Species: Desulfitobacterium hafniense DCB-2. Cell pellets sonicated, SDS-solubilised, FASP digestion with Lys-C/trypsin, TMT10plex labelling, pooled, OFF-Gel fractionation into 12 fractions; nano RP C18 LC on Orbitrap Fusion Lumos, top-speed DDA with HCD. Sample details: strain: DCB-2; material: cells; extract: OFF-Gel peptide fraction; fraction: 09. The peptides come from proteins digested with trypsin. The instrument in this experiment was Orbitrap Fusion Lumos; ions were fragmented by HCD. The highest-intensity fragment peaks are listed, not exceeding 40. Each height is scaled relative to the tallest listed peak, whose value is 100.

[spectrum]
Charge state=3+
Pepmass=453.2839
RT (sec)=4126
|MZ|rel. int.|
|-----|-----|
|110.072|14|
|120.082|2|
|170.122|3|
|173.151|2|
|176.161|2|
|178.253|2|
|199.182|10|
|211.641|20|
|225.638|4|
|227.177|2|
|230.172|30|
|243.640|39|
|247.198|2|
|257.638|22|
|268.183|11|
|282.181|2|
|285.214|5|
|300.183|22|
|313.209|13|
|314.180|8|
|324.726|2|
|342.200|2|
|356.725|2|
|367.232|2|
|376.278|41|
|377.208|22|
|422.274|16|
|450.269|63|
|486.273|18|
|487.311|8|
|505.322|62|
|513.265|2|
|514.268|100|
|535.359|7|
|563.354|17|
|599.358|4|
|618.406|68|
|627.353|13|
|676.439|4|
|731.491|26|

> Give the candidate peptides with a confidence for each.
1) [TMT6plex]-M[Oxidation]HIIIEK[TMT6plex] [0.99]

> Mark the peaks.
110.072: imm H
199.182: internal-II-28
227.177: internal-II
230.172: whole tag
257.638: b2(2+)
314.180: b3(2+)
376.278: y1
377.208: b1
450.269: b2-64
486.273: a2
487.311: y2-18
505.322: y2
514.268: b2
563.354: b3-64
599.358: a3
618.406: y3
627.353: b3
676.439: b4-64
731.491: y4

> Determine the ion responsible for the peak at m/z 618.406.
m/z 618.406 is assigned as y3, that is, the last 3 residues (IEK), charge 1+.